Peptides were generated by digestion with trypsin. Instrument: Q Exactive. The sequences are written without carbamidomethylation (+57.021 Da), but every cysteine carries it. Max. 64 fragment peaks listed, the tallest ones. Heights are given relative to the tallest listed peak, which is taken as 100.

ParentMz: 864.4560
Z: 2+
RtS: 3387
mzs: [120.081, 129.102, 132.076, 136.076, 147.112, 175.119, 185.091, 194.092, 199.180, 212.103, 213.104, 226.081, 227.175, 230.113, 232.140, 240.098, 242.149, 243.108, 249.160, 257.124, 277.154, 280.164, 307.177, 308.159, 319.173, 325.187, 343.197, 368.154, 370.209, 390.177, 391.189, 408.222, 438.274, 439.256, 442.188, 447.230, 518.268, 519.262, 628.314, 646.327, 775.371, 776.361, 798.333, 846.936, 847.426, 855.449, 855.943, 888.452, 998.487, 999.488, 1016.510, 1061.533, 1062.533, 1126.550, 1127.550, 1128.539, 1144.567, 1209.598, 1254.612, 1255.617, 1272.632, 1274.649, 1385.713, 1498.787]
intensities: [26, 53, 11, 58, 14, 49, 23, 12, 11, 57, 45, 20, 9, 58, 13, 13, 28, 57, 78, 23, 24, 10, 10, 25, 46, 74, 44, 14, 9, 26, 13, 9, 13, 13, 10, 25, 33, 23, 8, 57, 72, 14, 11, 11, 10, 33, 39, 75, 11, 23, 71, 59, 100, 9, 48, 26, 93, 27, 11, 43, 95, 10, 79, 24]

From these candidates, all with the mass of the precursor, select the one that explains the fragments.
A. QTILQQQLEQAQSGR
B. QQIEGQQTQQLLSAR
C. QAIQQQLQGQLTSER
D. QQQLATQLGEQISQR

A. b and y ions that find a matching peak: 15 for A, 3 for B, 2 for C and 2 for D.

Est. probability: 0.99
Peaks accounted for: y1 = 175.119 | int IL-CO = 199.180 | b2-H2O = 212.103 | int IL = 227.175 | b2 = 230.113 | y2 = 232.140 | int LQ = 242.149 | int QQ = 257.124 | y3 = 319.173 | b3-H2O = 325.187 | b3 = 343.197 | int LQQ = 370.209 | b4-H2O = 438.274 | b4-NH3 = 439.256 | y4 = 447.230 | y5 = 518.268 | y6-H2O = 628.314 | y6 = 646.327 | y7 = 775.371 | precursor-H2O++ = 855.449 | precursor-NH3++ = 855.943 | y8 = 888.452 | y9-NH3 = 999.488 | y9 = 1016.510 | y10-H2O = 1126.550 | y10-NH3 = 1127.550 | y10 = 1144.567 | y11-H2O = 1254.612 | y11 = 1272.632 | y12 = 1385.713 | y13 = 1498.787